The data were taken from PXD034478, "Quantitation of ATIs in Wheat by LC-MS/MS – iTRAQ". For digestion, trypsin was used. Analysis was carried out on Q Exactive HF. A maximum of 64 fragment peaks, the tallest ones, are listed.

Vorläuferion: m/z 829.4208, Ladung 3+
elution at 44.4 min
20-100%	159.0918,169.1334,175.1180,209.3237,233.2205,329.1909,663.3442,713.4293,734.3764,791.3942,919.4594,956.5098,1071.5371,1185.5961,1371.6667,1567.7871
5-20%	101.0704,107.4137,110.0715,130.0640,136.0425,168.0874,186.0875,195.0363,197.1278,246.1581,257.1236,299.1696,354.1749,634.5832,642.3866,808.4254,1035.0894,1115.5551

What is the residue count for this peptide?
22 residues.

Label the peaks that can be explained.
y1 +R 175.1180, y3 +GP 329.1909, y6 +LTV 642.3866, y7 +A 713.4293, y9 +NE 956.5098, y10 +D 1071.5371, y11 +N 1185.5961, y12 +W 1371.6667, y14 +PV 1567.7871, b1 +[+144.1021]-T 246.1581, b5 663.3442, b6 +A 734.3764, b7 +G 791.3942, b8 +Q 919.4594, PV-28 internal 169.1334, NA internal 186.0875, PV internal 197.1278, AGQ internal 257.1236, AGQP internal 354.1749, Imm-Q 101.0704, Imm-W 159.0918

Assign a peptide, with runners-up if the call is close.
[+144.1021]-TTTTNAGQPVWNDNEALTVGPR
Probability: 99%

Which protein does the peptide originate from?
Catalase (TRITD_6Av1G007920, A0A9R1AVP2, Triticum turgidum), residues 16 to 37; number of other genes with the same peptide: 4.

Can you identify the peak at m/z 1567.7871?
The signal at m/z 1567.7871 corresponds to y14, namely the last 14 residues (PVWNDNEALTVGPR), charge 1+.